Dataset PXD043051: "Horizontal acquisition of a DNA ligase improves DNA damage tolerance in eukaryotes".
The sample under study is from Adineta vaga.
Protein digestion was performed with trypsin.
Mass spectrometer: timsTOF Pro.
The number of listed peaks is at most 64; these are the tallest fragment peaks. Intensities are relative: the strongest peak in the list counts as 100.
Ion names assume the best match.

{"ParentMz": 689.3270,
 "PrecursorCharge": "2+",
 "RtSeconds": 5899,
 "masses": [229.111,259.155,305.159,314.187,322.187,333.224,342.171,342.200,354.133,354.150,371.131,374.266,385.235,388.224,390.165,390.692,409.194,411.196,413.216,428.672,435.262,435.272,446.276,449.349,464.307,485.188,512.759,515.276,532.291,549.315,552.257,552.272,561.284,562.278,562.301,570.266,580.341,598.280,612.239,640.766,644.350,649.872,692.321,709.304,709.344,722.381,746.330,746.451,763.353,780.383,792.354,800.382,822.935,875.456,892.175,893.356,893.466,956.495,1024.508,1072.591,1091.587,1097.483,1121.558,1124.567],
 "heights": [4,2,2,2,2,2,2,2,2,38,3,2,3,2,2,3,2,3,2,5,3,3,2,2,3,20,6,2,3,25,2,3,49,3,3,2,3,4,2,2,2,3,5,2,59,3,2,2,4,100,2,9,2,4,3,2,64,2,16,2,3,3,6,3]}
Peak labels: y2 (322.187), y3 (435.272), y4 (549.315), y5 (709.344), y6 (780.383), y6²⁺ (390.692), y7 (893.466), y8 (1024.508), y8²⁺ (512.759), y9 (1121.558), y9²⁺ (561.284), b3 (354.150), b4 (485.188), y2-NH3 (305.159), y4-NH3 (532.291), y5-NH3 (692.321), y6-NH3 (763.353)
Proposed peptide: C[+39.9949]IPMLAC[+57.0215]NLFR, favoured